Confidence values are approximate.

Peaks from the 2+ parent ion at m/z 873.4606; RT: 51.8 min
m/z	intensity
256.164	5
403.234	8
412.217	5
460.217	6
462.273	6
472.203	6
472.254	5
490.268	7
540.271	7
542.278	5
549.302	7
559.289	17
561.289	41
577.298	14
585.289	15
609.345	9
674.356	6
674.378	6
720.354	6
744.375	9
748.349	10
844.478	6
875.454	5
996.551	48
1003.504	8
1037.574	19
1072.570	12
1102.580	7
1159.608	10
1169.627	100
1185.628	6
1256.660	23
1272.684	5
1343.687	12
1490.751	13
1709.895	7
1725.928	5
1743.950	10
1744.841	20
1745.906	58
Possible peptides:
  VGVFSSPPMGLLPQ(deam)TSK: 0.90
Modified residues: deamidation on Q14; Formula: C79H128N18O24S; Monoisotopic mass: 1744.9070 Da; Share of listed intensity explained: 63%; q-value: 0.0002; Protein: DUF3324 domain-containing protein (D1632_18080, A0A3M7L871); Residues: 211-227; Neutral mass: 1744.907 Da
Fragment annotation:
* 561.289 = y5
* 674.378 = y6
* 844.478 = y8
* 1169.627 = y11
* 1256.660 = y12
* 1343.687 = y13
* 1490.751 = y14
* 256.164 = b3
* 403.234 = b4
* 490.268 = b5
* 577.298 = b6
* 674.356 = b7
* 1072.570 = b11
* 1185.628 = b12
* 472.254 = b5-H2O
* 559.289 = b6-H2O
* 462.273 = a5
* 549.302 = a6
* 1745.906 = precursor
* 609.345 = PPMGLL internal

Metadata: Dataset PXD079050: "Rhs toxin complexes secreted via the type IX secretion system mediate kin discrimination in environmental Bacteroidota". Material from Chryseobacterium nematophagum was analysed. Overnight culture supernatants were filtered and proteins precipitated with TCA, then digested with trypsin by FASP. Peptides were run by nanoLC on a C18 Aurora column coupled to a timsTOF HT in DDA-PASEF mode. Recorded for this sample: material: culture supernatant (secreted proteins); time: overnight culture; extract: TCA precipitation. Digest: trypsin. The mass spectrometer was timsTOF HT.